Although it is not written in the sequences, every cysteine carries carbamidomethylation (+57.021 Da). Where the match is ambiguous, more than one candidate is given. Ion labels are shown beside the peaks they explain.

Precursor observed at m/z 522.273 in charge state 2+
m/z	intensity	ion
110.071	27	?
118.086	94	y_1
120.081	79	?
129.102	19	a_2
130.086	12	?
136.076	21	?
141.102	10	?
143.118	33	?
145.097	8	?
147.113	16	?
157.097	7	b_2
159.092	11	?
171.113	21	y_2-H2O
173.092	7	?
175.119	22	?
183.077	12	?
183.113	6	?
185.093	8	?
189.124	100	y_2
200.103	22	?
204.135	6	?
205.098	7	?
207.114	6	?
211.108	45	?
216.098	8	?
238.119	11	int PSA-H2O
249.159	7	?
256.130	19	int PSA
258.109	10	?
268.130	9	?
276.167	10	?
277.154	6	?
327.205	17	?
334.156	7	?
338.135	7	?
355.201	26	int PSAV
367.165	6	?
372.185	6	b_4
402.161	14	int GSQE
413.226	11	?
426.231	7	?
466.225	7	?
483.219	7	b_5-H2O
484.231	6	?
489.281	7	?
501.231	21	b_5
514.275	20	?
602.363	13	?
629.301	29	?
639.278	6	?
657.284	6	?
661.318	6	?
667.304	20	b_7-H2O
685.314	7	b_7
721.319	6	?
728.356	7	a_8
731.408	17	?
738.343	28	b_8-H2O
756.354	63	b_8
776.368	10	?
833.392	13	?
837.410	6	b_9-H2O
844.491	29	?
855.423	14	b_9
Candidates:
1) VGSQEPSAVAV	99%
Modifications: none
Chemical formula: C44H74N12O17
Theoretical neutral mass: 1042.5295 Da
Explained intensity: 43%
Bonds covered: 7 of 10
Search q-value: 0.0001
Protein's organism: Bombyx mori
Neutral mass: 1042.531 Da
Residues whose order the peaks leave open: V1-G2, S3-Q4, P6-S7

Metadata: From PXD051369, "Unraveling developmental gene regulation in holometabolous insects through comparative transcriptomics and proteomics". The specimen is from Bombyx mori. Digestion enzyme: trypsin. The instrument was Orbitrap Exploris 480, and the fragmentation method was HCD.